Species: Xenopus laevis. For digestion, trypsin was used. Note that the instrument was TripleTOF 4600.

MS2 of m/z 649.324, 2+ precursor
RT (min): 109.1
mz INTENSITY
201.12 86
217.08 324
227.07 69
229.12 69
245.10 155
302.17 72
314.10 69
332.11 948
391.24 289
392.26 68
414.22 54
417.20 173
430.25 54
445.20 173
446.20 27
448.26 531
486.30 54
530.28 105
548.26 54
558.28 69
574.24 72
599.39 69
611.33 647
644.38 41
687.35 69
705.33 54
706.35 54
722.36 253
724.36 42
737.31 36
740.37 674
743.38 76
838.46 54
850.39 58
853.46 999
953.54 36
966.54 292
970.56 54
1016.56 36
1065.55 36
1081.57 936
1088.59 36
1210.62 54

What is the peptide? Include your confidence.
SEDLIEYGPFK [0.99]

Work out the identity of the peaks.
[(217.08, "b2+"), (314.10, "b3-H2O+"), (332.11, "b3+"), (391.24, "y3+"), (417.20, "a4+"), (430.25, "y4-H2O+"), (445.20, "b4+"), (448.26, "y4+"), (558.28, "b5+"), (611.33, "y5+"), (722.36, "y6-H2O+"), (740.37, "y6+"), (850.39, "b7+"), (853.46, "y7+"), (966.54, "y8+"), (1081.57, "y9+"), (1210.62, "y10+")]

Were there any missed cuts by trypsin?
No missed sites.